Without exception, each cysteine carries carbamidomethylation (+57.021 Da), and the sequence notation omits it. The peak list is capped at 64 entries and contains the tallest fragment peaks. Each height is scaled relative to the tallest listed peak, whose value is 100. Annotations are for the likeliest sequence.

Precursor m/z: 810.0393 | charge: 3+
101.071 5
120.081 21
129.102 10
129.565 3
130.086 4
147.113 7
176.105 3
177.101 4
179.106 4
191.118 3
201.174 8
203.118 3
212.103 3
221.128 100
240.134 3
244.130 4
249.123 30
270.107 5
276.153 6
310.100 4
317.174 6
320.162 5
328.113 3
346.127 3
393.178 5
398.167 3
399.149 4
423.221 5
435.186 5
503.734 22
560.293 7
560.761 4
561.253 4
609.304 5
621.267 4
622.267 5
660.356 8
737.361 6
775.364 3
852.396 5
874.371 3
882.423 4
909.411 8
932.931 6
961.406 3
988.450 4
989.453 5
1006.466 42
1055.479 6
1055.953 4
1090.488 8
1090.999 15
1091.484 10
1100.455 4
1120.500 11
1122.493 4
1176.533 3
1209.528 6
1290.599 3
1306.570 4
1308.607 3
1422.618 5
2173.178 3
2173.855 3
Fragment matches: 147.113 y1 | 276.153 y2 | 423.221 y3 | 609.304 y4 | 737.361 y5 | 852.396 y6 | 909.411 y7 | 1006.466 y8 | 503.734 y8(2+) | 1120.500 y9 | 560.761 y9(2+) | 775.364 y13(2+) | 882.423 y15(2+) | 932.931 y16(2+) | 1090.488 y19(2+) | 249.123 b2 | 320.162 b3 | 435.186 b4 | 1122.493 b10 | 1209.528 b11 | 1308.607 b12 | 1422.618 b13 | 129.102 y1-H2O | 130.086 y1-NH3 | 988.450 y8-H2O | 989.453 b9-H2O | 1290.599 b12-H2O | 221.128 a2 | 212.103 internal NP | 244.130 internal DK | 270.107 internal PGD | 328.113 internal DET-H2O | 346.127 internal DET | 398.167 internal PGDQ | 101.071 imm Q | 120.081 imm F | 1090.999 y19(2+) iso1
Proposed sequence: TFADETVDKDSVNPGDQWFEK
Estimated confidence: almost certain, 99%
Modified residues: none | Chemical formula: C107H154N26O39 | Error: +3.9 ppm | Cleavages seen: 17 of 20 | Residues the ladder does not order: T1-F2, V7-D8, K9-D10

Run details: Sampled organism(s): Physcomitrium patens. Conditions of this sample: material: protonema; treatment: low light; mixed genotypes: wild type background (plastid roGFP2 sensor line) and gr1 knockout. Protease: trypsin. The mass spectrometer used was Q Exactive, with HCD as the fragmentation method.